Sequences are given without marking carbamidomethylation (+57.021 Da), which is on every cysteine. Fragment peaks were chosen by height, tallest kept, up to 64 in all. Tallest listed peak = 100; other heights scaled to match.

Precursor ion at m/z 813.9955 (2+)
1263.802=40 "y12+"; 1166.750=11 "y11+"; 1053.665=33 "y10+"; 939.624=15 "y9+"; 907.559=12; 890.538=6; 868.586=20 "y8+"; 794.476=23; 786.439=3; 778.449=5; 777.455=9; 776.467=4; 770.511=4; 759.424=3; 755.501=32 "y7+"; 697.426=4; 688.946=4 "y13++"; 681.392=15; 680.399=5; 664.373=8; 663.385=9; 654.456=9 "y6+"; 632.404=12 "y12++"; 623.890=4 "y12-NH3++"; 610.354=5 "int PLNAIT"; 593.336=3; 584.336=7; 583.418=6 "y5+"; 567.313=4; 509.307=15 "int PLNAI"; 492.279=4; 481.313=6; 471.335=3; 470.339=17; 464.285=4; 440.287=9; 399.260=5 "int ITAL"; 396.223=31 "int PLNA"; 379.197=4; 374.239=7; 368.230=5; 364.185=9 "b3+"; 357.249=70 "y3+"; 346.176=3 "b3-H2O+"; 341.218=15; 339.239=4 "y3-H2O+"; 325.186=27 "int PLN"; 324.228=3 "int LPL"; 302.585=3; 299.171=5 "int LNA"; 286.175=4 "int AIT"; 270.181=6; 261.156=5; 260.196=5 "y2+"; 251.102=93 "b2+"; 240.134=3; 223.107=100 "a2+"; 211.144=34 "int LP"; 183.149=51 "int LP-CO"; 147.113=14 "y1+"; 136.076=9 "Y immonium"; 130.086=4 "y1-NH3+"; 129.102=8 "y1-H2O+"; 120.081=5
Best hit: SYLPLNAITALLPLK
Reliability: 99%
Other contenders: none
Mods: none
Formula: C78H131N17O20
Monoisotopic mass: 1625.9756 Da
Precursor mass error: +0.5 ppm
Explained intensity: 76%
Protein's organism: Tenebrio molitor

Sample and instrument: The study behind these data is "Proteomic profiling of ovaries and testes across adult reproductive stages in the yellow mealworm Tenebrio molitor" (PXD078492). The origin of the sample is Tenebrio molitor. Experimental condition: material: ovary; time: 1 days post-eclosion. Proteins were subjected to digestion with trypsin. Fragmentation: HCD; instrument: Q Exactive HF.